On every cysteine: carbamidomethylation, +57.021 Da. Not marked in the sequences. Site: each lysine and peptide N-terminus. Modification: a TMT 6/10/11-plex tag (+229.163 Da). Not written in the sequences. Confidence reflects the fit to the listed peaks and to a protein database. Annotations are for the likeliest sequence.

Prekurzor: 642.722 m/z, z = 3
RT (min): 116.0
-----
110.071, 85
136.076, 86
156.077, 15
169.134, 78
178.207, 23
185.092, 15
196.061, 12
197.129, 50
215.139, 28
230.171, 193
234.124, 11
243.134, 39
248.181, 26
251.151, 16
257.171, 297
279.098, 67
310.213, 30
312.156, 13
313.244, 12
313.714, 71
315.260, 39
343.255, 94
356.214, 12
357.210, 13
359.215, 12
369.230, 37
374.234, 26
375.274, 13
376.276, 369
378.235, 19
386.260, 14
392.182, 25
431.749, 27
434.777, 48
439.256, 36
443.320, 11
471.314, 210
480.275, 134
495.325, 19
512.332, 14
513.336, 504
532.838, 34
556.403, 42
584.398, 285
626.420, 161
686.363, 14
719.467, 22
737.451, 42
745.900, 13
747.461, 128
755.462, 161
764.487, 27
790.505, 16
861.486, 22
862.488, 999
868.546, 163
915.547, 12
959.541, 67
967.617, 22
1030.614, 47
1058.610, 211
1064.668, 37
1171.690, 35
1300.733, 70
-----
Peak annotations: 376.28: y1 +K, 513.34: y2 +H, 257.17: y2^2, 626.42: y3 +I, 313.71: y3^2, 755.46: y4 +E, 378.24: y4^2, 868.55: y5 +L, 434.78: y5^2, 967.62: y6 +V, 1064.67: y7 +P, 532.84: y7^2, 343.26: b1 +I, 471.31: b2 +Q, 584.40: b3 +L, 747.46: b4 +Y, 862.49: b5 +D, 959.54: b6 +P, 1058.61: b7 +V, 1171.69: b8 +L, 1300.73: b9 +E, 495.33: y2-H2O, 737.45: y4-H2O, 369.23: y4-H2O^2, 315.26: a1, 443.32: a2, 556.40: a3, 719.47: a4, 1030.61: a7, 169.13: int(PV-CO), 197.13: int(PV), 215.14: int(LE-CO), 243.13: int(LE), 251.15: int(IH), 279.10: int(YD), 310.21: int(PVL), 312.16: int(DPV), 392.18: int(LYD), 439.26: int(PVLE), 110.07: immonium H, 136.08: immonium Y, 230.17: cleaved tag
Candidate peptides:
* IQLYDPVLEIHK, 0.99
Mods: only the fixed ones
Theoretical neutral mass: 1925.1392 Da
Matched intensity: 91%
Bond coverage: 11 of 11

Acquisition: Sample organism: Felis catus. Cleavage enzyme: trypsin. MS/MS acquired on Orbitrap Fusion Lumos.